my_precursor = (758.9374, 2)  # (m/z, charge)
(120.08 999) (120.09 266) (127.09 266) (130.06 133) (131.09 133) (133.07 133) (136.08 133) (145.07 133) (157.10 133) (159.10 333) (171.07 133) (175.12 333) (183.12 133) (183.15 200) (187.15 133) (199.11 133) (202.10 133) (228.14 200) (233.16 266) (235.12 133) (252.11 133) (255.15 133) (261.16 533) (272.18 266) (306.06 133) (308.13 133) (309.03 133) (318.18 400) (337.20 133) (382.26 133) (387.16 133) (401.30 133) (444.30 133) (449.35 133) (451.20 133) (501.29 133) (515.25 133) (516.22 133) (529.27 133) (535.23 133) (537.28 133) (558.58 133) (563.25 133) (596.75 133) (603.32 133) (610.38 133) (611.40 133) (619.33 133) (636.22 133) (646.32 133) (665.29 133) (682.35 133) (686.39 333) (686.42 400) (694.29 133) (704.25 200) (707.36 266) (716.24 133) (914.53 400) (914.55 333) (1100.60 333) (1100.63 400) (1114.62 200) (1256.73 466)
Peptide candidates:
#1 IFGVWLDGVELLR, 99%
Modified residues: none; Molecular formula: C73H113N17O18; Calculated monoisotopic mass: 1515.8449 Da; Precursor error: +10.1 ppm; Intensity explained: 35%; Backbone bonds with an ion: 7 of 12; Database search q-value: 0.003; Precursor neutral mass: 1515.860 Da
Interpreted peaks:
(120.08 999)[imm. F] (120.09 266)[?] (127.09 266)[?] (130.06 133)[?] (131.09 133)[?] (133.07 133)[?] (136.08 133)[?] (145.07 133)[?] (157.10 133)[?] (159.10 333)[?] (171.07 133)[?] (175.12 333)[y1] (183.12 133)[?] (183.15 200)[?] (187.15 133)[?] (199.11 133)[?] (202.10 133)[?] (228.14 200)[?] (233.16 266)[a2] (235.12 133)[?] (252.11 133)[?] (255.15 133)[?] (261.16 533)[b2] (272.18 266)[?] (306.06 133)[?] (308.13 133)[?] (309.03 133)[?] (318.18 400)[b3] (337.20 133)[?] (382.26 133)[?] (387.16 133)[?] (401.30 133)[y3] (444.30 133)[?] (449.35 133)[?] (451.20 133)[?] (501.29 133)[?] (515.25 133)[?] (516.22 133)[?] (529.27 133)[?] (535.23 133)[?] (537.28 133)[?] (558.58 133)[?] (563.25 133)[?] (596.75 133)[?] (603.32 133)[b5] (610.38 133)[?] (611.40 133)[y5-18] (619.33 133)[?] (636.22 133)[?] (646.32 133)[?] (665.29 133)[?] (682.35 133)[?] (686.39 333)[?] (686.42 400)[y6] (694.29 133)[?] (704.25 200)[?] (707.36 266)[?] (716.24 133)[?] (914.53 400)[y8] (914.55 333)[?] (1100.60 333)[y9] (1100.63 400)[?] (1114.62 200)[?] (1256.73 466)[y11]

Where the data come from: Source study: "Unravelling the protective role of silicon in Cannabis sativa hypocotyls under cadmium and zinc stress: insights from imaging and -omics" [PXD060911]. Sampled organism(s): Cannabis sativa. Sample details: material: hypocotyl; treatment: control. Protein digestion was performed with trypsin. Mass spectrometer TripleTOF 6600, fragmentation CID.